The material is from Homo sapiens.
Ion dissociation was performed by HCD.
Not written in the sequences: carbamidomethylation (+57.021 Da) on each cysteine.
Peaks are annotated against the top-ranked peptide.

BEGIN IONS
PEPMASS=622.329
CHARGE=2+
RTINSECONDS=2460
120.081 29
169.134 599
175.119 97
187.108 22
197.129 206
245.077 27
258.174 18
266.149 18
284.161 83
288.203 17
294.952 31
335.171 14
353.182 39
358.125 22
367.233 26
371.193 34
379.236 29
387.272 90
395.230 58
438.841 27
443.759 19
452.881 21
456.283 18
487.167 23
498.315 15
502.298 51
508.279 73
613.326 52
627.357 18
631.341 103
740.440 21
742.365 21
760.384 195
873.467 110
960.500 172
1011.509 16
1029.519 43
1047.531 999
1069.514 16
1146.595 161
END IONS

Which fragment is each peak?
175.119: y1
288.203: y2
387.272: y3
502.298: y4
631.341: y5
760.384: y6
873.467: y7
960.500: y8
1047.531: y9
1146.595: y10
197.129: b2
284.161: b3
371.193: b4
742.365: b7
1029.519: y9-H2O
266.149: b3-H2O
353.182: b4-H2O
169.134: a2
187.108: int VS
245.077: int ED

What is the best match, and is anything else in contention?
  PVSSLEEDVIR, probability 0.99

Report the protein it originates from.
XK-related protein 2 (XKRX, Q6PP77), residues 15 to 25.

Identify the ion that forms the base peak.
m/z 1047.531 represents y9, namely the last 9 residues (SSLEEDVIR), charge 1+.

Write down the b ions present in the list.
b2, b3, b4 and b7.

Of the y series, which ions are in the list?
y1, y2, y3, y4, y5, y6, y7, y8, y9 and y10.